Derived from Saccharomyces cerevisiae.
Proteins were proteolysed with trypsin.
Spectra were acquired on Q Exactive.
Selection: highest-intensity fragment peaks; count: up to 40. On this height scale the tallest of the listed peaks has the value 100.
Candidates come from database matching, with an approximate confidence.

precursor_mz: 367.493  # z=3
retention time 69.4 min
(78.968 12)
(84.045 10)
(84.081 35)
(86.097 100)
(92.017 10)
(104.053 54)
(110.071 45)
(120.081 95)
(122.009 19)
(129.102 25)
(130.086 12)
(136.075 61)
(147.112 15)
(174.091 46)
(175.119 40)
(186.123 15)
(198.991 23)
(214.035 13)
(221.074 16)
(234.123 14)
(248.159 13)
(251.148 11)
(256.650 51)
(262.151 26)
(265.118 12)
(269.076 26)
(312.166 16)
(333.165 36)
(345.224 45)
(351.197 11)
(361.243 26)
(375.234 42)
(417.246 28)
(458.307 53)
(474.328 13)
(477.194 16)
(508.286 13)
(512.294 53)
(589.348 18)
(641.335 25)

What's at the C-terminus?
Arginine, R.

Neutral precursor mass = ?
First m/z − 1.00728, then × 3: 1099.457 Da.

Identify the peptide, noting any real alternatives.
C(+45.99)FYEHLSR (99%)

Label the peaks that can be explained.
84.045 = immonium E-H2O, 86.097 = immonium L/I, 110.071 = immonium H, 120.081 = immonium F, 122.009 = a1, 136.075 = immonium Y, 175.119 = y1, 251.148 = int(HL), 256.650 = y4^2, 262.151 = y2, 269.076 = a2, 312.166 = y5-H2O^2, 375.234 = y3, 512.294 = y4, 641.335 = y5